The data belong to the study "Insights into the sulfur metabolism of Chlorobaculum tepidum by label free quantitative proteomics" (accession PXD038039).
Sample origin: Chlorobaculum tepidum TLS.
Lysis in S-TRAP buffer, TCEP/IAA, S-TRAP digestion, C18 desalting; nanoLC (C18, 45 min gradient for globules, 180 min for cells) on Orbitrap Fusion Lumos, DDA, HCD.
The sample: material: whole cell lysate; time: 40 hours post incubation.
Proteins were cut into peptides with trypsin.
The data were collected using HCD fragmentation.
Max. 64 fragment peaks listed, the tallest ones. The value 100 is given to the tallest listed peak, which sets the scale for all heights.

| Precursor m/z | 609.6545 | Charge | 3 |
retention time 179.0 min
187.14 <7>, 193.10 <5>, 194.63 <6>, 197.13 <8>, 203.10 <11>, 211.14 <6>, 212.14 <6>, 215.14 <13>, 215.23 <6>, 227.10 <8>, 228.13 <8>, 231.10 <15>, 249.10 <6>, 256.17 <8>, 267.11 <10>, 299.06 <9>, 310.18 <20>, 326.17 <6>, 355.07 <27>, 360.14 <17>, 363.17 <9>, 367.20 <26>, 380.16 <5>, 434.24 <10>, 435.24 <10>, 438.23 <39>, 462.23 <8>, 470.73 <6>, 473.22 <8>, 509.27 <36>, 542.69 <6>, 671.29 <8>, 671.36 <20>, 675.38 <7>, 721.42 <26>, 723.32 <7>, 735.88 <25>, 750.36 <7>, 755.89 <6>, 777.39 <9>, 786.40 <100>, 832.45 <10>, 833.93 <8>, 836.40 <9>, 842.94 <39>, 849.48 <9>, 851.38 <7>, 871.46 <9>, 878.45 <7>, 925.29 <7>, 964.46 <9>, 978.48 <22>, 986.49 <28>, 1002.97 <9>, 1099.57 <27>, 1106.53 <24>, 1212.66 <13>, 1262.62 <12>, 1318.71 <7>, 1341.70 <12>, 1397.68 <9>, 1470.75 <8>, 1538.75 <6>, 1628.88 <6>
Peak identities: y2+ +YK 310.18, y3+ +G 367.20, y4+ +A 438.23, y5+ +A 509.27, y7+ +IV 721.42, y8+ +Q 849.48, y9+ +D(+21.98) 986.49, y10+ +I 1099.57, y11+ +I 1212.66, y12+ +E 1341.70, y12++ 671.36, y13+ +E 1470.75, y13++ 735.88, y14++ +T 786.40, y15++ +I 842.94, y16++ +A 878.45, b3+ +AAI 256.17, b9+ 978.48, b10+ +Q 1106.53, y8-NH3+ 832.45, y14-H2O++ 777.39, y15-H2O++ 833.93, IT-CO internal 187.14, IT-H2O internal 197.13, TE-CO internal 203.10, IT internal 215.14, TE internal 231.10, TEE internal 360.14, AAGY internal 363.17, ITEE internal 473.22
Top candidate: AAITEEIIDQIVAAGYK, carrying a sodium ion in place of a proton (+21.982 Da) at an undetermined site, good, 90%
Protein's organism: Chlorobaculum tepidum | Neutral mass: 1825.942 Da